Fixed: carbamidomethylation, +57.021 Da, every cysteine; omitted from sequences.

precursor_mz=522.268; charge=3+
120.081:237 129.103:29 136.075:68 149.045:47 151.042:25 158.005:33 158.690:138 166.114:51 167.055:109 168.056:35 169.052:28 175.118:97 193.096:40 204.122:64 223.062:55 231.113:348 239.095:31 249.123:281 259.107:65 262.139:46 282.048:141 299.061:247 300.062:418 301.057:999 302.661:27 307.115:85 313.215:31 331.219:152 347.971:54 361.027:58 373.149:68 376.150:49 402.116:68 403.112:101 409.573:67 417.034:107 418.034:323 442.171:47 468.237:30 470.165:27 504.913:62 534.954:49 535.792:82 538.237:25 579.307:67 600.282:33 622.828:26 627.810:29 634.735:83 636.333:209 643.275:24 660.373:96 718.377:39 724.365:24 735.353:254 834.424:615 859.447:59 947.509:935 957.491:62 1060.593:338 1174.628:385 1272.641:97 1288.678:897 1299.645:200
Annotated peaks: 175.118 y_1, 331.219 y_2, 166.114 y_2^2+, 302.661 y_5^2+, 735.353 y_6, 834.424 y_7, 947.509 y_8, 1060.593 y_9, 1174.628 y_10, 1288.678 y_11, 718.377 y_12^2+, 579.307 y_10-NH3^2+, 636.333 y_11-NH3^2+, 259.107 b_2-H2O, 373.149 b_3-H2O, 600.282 b_5-H2O, 249.123 a_2, 120.081 immonium F
ID: EFNNLLVMGTDRR (prob. 99%)
Modified residues: none
Molecular formula: C66H109N21O21S
Intensity explained: 49%
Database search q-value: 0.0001
Protein: Liprin-alpha-1 (PPFIA1, Q13136)
Taxon: Homo sapiens
Residues the ladder does not order: G9-D11

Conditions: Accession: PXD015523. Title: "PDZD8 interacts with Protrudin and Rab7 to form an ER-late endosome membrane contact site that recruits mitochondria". The sample comes from Homo sapiens. Recorded for this sample: strain: HCT116; material: cells; treatment: DSP crosslinking; extract: immunoprecipitation, on-bead tryptic digest. Digestion protease: trypsin. The instrument was Q Exactive Plus. Processing: isotope clusters collapsed and converted to charge 1; other peaks left as measured.